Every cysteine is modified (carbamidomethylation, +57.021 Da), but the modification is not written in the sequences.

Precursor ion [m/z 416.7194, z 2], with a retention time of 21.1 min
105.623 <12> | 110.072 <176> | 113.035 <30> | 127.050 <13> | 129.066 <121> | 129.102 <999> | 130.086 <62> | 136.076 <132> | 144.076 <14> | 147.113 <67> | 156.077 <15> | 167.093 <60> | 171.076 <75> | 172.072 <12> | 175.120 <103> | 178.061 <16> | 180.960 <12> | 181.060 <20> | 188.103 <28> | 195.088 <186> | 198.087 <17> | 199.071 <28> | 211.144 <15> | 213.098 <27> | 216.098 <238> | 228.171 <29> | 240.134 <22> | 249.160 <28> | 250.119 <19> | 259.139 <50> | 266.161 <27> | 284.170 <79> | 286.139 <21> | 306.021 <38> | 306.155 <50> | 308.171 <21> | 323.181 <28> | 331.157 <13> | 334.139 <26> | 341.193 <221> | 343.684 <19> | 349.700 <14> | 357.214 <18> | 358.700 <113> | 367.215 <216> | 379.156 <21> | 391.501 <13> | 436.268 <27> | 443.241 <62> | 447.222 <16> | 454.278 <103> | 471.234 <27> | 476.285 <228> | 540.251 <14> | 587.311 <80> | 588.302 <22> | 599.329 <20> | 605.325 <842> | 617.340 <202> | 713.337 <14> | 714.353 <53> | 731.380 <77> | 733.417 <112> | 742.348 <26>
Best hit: TNYIGHK
Probability correct: 0.99
Theoretical neutral mass: 831.4239 Da
Share of listed intensity explained: 48%
Bonds covered: 6 of 6
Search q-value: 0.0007
Protein match: Thrombospondin-1 (THBS1, P07996)
Order not shown by the fragments: none
Peaks accounted for: 110.072 = imm(H) | 129.102 = y1-H2O | 130.086 = y1-NH3 | 136.076 = imm(Y) | 147.113 = y1 | 188.103 = a2 | 198.087 = b2-H2O | 199.071 = b2-NH3 | 216.098 = b2 | 266.161 = y2-H2O | 284.170 = y2 | 308.171 = internal-IGH | 323.181 = y3-H2O | 341.193 = y3 | 379.156 = b3 | 436.268 = y4-H2O | 454.278 = y4 | 471.234 = internal-YIGH | 617.340 = y5 | 714.353 = y6-NH3 | 731.380 = y6

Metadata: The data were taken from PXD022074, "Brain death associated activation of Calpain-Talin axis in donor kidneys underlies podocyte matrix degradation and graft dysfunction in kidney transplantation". Taxon: Homo sapiens. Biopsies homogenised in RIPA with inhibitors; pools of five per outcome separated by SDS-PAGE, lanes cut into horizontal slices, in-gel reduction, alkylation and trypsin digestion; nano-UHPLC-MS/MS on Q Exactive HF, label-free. Sample details: run type: fraction series; material: kidney cortex biopsy, pooled; fraction: gel slice 02. Protease for the digest: trypsin. Data were collected on Q Exactive HF.